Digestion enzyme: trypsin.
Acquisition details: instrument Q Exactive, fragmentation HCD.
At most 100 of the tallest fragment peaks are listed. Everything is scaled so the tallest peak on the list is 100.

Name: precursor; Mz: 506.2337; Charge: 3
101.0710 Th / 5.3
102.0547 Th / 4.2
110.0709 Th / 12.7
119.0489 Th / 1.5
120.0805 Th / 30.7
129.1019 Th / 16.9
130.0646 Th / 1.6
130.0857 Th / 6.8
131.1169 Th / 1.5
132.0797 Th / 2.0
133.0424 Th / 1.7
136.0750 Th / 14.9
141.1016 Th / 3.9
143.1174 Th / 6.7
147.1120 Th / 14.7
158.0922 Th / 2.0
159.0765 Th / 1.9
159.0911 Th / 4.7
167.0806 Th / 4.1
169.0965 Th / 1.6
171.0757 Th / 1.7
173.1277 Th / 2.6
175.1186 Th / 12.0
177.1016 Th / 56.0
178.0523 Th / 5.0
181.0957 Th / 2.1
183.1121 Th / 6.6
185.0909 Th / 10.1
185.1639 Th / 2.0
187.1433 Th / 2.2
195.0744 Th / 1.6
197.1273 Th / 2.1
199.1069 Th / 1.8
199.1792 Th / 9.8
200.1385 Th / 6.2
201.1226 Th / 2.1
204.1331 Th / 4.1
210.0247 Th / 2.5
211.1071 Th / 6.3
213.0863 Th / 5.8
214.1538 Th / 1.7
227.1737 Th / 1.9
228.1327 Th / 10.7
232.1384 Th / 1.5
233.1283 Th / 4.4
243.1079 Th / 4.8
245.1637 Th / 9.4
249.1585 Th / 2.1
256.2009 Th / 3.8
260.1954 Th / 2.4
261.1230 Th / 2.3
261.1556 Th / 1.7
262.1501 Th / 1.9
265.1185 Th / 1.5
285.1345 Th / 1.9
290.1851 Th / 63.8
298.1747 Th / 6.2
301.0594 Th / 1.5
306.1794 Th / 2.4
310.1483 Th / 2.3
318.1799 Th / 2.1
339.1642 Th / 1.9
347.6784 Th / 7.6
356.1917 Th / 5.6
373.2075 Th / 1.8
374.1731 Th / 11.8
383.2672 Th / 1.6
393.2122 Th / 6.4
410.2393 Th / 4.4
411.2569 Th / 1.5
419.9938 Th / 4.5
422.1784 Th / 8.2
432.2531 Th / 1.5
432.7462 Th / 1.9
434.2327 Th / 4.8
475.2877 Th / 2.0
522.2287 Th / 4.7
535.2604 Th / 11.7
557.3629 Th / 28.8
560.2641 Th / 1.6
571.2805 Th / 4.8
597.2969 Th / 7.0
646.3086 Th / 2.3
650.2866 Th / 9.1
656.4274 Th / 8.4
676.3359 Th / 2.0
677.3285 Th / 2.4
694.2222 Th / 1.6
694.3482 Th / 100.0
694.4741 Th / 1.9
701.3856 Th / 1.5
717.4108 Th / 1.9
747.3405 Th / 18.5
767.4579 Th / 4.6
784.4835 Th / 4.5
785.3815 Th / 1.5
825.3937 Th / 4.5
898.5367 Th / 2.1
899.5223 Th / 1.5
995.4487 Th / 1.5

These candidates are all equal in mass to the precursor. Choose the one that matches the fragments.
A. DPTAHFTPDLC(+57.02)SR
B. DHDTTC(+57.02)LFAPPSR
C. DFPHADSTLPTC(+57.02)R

A.

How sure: 99%
Peak labels:
imm. F 120.0805
y6 747.3405
imm. H 110.0709
y1 175.1186
y6++ 374.1731
y4 535.2604
a2 185.0909
y5 650.2866
y3 422.1784
b2 213.0863
b5 522.2287
int. TAH 310.1483
y1-NH3 158.0922
y2 262.1501
imm. C(cam) 133.0424
b2-H2O 195.0744
y8 995.4487